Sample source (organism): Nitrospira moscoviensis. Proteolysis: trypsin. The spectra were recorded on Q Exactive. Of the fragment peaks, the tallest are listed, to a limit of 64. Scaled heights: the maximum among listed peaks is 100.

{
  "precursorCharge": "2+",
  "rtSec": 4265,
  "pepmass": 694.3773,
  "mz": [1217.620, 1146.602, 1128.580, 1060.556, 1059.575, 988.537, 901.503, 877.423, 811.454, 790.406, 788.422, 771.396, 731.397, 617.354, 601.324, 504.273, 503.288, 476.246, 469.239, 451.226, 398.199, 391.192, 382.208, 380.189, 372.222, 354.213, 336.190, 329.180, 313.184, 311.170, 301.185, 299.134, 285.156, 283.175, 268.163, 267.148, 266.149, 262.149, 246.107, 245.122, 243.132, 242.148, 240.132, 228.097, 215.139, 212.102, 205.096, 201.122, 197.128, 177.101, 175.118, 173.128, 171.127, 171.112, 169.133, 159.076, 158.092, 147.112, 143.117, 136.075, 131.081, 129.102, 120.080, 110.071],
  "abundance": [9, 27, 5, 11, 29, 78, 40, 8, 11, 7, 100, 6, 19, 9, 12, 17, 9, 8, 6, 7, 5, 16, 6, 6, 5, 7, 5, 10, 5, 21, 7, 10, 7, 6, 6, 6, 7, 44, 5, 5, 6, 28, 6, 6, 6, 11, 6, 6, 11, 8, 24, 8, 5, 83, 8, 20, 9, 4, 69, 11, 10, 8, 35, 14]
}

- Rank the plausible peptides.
  GLASASIGNLLESR - firm, 99%

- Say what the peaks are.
  y(1) at 175.118 | y(2) at 262.149 | y(3) at 391.192 | y(4) at 504.273 | y(5) at 617.354 | y(6) at 731.397 | y(7) at 788.422 | y(8) at 901.503 | y(9) at 988.537 | y(10) at 1059.575 | y(11) at 1146.602 | b(2) at 171.112 | b(3) at 242.148 | b(4) at 329.180 | b(9) at 771.396 | y(1)-NH3 at 158.092 | y(2)-NH3 at 245.122 | b(4)-H2O at 311.170 | b(5)-H2O at 382.208 | b(6)-H2O at 469.239 | a(2) at 143.117 | a(4) at 301.185 | AS-CO internal at 131.081 | AS internal at 159.076 | SI-CO internal at 173.128 | SI internal at 201.122 | LE-CO internal at 215.139 | SAS-H2O internal at 228.097 | LE internal at 243.132 | SAS internal at 246.107 | IGN internal at 285.156